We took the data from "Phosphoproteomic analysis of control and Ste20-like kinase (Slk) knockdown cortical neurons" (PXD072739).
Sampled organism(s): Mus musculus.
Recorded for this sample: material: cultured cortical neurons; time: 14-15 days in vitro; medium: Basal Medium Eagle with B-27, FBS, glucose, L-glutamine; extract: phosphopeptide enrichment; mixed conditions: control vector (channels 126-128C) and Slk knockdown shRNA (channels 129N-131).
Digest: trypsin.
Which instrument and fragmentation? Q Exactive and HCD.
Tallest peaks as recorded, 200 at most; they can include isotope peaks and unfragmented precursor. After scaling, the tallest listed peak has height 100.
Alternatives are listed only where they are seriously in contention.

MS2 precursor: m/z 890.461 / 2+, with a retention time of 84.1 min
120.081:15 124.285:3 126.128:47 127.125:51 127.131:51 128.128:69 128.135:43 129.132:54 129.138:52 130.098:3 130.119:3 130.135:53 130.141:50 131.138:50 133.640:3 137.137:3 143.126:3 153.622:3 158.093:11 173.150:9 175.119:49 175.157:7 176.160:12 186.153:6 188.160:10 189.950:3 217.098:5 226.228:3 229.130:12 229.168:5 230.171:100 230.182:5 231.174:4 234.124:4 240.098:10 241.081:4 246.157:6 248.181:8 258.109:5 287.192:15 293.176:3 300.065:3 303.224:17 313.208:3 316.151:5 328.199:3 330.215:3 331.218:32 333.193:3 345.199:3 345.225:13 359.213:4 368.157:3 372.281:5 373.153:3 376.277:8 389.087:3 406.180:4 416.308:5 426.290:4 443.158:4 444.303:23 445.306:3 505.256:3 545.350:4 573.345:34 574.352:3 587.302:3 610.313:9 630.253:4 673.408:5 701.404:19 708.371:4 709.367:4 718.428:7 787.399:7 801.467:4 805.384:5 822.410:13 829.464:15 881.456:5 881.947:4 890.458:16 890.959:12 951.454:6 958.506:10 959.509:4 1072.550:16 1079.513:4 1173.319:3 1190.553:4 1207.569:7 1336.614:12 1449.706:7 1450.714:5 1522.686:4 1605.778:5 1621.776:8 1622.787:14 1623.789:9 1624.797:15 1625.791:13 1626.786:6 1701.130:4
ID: [TMT6plex]-TLEQQENFSEVAR
Confidence: 0.99
Molecular formula: C73[13C]4H123N20[15N]O27
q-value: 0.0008
Organism: Mus musculus
Measured neutral mass: 1778.907 Da
Order not shown by the fragments: F8-E10
Assigned peaks: 230.171 cleaved tag, 128.128 tag reporter, 129.132 tag reporter, 130.135 tag reporter, 129.138 tag reporter, 127.131 tag reporter, 127.125 tag reporter, 131.138 tag reporter, 130.141 tag reporter, 175.119 y1, 126.128 tag reporter, 128.135 tag reporter, 573.345 b3, 331.218 b1, 444.303 b2, 701.404 b4, 303.224 a1, 1072.550 b7, 890.458 prec^2, 120.081 F immonium, 829.464 b5, 822.410 y7, 345.225 y3, 890.959 prec^2 iso1, 229.130 y2-NH3, 1336.614 y11, 158.093 y1-NH3, 958.506 b6, 240.098 internal EQ-H2O, 1207.569 y10, 1449.706 y12, 246.157 y2, 951.454 y8, 416.308 a2, 881.456 prec-H2O^2, 1450.714 y12 iso1, 316.151 internal SEV, 673.408 a4, 258.109 internal EQ, 805.384 y7-NH3, 426.290 b2-H2O, 801.467 a5, 1190.553 y10-NH3, 545.350 a3, 231.174 cleaved tag iso1, 959.509 b6 iso1, 1079.513 y9, 708.371 y6, 328.199 y3-NH3, 574.352 b3 iso1, 445.306 b2 iso1